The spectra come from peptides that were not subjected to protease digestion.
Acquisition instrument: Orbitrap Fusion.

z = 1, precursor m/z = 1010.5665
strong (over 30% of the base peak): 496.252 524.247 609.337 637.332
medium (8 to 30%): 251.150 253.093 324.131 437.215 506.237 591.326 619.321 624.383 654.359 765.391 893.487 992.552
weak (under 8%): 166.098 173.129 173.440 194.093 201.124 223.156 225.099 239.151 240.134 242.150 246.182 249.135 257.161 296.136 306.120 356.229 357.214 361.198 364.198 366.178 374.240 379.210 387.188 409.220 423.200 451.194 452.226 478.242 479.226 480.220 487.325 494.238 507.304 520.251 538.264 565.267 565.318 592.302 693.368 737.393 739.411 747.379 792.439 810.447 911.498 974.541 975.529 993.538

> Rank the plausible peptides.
{"TVADHIQKV": "99%"}

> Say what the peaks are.
173.13 a2
201.12 b2
223.16 internal HI-CO
225.10 internal DH-CO
242.15 internal IQ
246.18 y2
251.15 internal HI
253.09 internal DH
257.16 internal QK
324.13 internal ADH
356.23 y3-H2O
366.18 internal DHI
374.24 y3
379.21 internal HIQ
387.19 b4
423.20 internal VADH
437.22 internal ADHI
487.33 y4
494.24 internal DHIQ
496.25 a5
506.24 b5-H2O
507.30 internal HIQK
524.25 b5
609.34 a6
619.32 b6-H2O
624.38 y5
637.33 b6
737.39 a7
739.41 y6
747.38 b7-H2O
765.39 b7
792.44 y7-H2O
810.45 y7
893.49 b8
992.55 precursor-H2O
993.54 precursor-NH3

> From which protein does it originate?
Coatomer subunit gamma-1 (COPG1, Q9Y678), residues 759 to 767.

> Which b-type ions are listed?
b2, b4, b5, b6, b7 and b8.

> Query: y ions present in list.
y2, y3, y4, y5, y6 and y7.

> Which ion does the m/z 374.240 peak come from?
m/z 374.240 represents y3, namely the last 3 residues (QKV), charge 1+.